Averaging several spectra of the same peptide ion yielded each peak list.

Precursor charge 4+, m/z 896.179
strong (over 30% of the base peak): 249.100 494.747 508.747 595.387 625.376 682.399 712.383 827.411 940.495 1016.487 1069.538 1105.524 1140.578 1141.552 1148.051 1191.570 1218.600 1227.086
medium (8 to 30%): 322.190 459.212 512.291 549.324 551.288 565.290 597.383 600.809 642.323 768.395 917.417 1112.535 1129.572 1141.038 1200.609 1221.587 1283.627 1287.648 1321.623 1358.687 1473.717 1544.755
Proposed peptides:
1) Q[Gln->pyro-Glu]HPDKAQEVLATANEVADHADAFAELDYNIFR (99%)
Chemical formula: C158H233N43O53 | Monoisotopic mass: 3580.6859 Da | Cleavages seen: 18 of 31 | Species: Escherichia coli | Residues whose order the peaks leave open: Q1-H2, P3-E8, N14-H19, N29-I30, F31-R32
Ions assigned:
m/z 249.100: b2
m/z 322.190: y2
m/z 459.212: b8²⁺
m/z 508.747: b9²⁺
m/z 549.324: y4
m/z 565.290: b10²⁺
m/z 600.809: b11²⁺
m/z 712.383: y5
m/z 827.411: y6
m/z 917.417: b8
m/z 940.495: y7
m/z 1016.487: b9
m/z 1069.538: y8
m/z 1105.524: y19²⁺
m/z 1112.535: b21²⁺
m/z 1129.572: b10
m/z 1140.578: y9
m/z 1141.038: y20²⁺
m/z 1141.552: y20²⁺ 13C
m/z 1148.051: b22²⁺
m/z 1191.570: y21²⁺
m/z 1200.609: b11
m/z 1221.587: b23²⁺
m/z 1227.086: y22²⁺
m/z 1283.627: y23²⁺
m/z 1287.648: y10
m/z 1321.623: b25²⁺
m/z 1358.687: y11
m/z 1473.717: y12
m/z 1544.755: y13

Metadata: The sample analysed here came from Escherichia coli. The technique used to fragment the peptides was HCD.